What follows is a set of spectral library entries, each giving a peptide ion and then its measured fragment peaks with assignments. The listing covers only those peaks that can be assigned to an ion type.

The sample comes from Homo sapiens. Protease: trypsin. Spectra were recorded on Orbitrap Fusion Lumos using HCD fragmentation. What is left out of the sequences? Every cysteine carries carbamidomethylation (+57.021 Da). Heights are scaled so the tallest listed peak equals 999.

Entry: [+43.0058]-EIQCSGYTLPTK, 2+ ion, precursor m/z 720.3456
129.1024, 66 [y1-H2O]
130.0863, 52 [y1-NH3]
133.0431, 52 [imm C(cam)]
136.0757, 287 [imm Y]
145.0608, 100 [a1]
147.1129, 135 [y1]
173.0557, 437 [b1]
197.1285, 71 [int. TL-H2O]
199.1078, 73 [int. PT]
215.1390, 196 [int. TL]
242.1499, 238 [int. IQ]
248.1604, 91 [y2]
286.1395, 149 [b2]
289.0963, 53 [int. QC]
327.2020, 56 [y3-H2O]
345.2131, 999 [y3]
402.1806, 52 [int. IQC]
414.1982, 77 [b3]
458.2978, 144 [y4]
559.3452, 146 [y5]
568.7742, 191 [y10-H2O++]
574.2285, 91 [b4]
722.4093, 79 [y6]
779.4305, 187 [y7]
866.4625, 370 [y8]
1026.4933, 606 [y9]
1137.5264, 155 [y10-NH3]
1154.5513, 166 [y10]
Probability: 90%

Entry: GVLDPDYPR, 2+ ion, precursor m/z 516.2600
129.1023, 364 [a2]
136.0757, 57 [imm Y]
157.0972, 142 [b2]
175.1190, 60 [y1]
201.1233, 57 [int. LD-CO]
213.0871, 34 [int. DP]
229.1182, 95 [int. LD]
255.1450, 22 [y2-NH3]
270.1810, 56 [b3]
272.1716, 62 [y2]
324.1608, 340 [y5++]
385.2085, 35 [b4]
435.2351, 213 [y3]
550.2618, 52 [y4]
630.2914, 100 [y5-NH3]
647.3150, 999 [y5]
762.3420, 222 [y6]
875.4261, 188 [y7]
Probability: 99%